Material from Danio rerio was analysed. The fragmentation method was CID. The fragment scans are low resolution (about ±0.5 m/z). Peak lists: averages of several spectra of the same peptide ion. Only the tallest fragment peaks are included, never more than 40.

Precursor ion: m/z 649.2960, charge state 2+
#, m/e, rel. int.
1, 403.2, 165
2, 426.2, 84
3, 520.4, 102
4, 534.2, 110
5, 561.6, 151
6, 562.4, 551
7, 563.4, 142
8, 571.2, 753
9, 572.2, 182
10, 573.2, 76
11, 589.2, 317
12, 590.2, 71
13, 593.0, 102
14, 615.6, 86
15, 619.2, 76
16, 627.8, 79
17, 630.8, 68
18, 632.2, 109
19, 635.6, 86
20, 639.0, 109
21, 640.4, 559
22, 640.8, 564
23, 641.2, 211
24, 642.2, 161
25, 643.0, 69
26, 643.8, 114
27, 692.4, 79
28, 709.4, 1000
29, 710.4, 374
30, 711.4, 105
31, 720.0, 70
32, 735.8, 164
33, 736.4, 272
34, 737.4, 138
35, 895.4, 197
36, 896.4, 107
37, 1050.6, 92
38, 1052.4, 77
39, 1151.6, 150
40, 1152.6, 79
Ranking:
  Q[Gln->pyro-Glu]FGSWFDQATK: 0.99
Modifications: cyclisation to pyroglutamate on Q1
Formula: C61H80N14O18
Calculated monoisotopic mass: 1296.5775 Da
Bonds covered: 6 of 10
Interpreted peaks:
b4: 403.2
y9++: 520.4
y5: 562.4
y5 isotope: 563.4
b5-H2O: 571.2
b5-H2O isotope: 572.2
b5: 589.2
b5 isotope: 590.2
prec-H2O++: 640.4
y6-NH3: 692.4
y6: 709.4
y6 isotope: 710.4
b6: 736.4
b6 isotope: 737.4
y7: 895.4
y7 isotope: 896.4
b9: 1050.6
b10: 1151.6
b10 isotope: 1152.6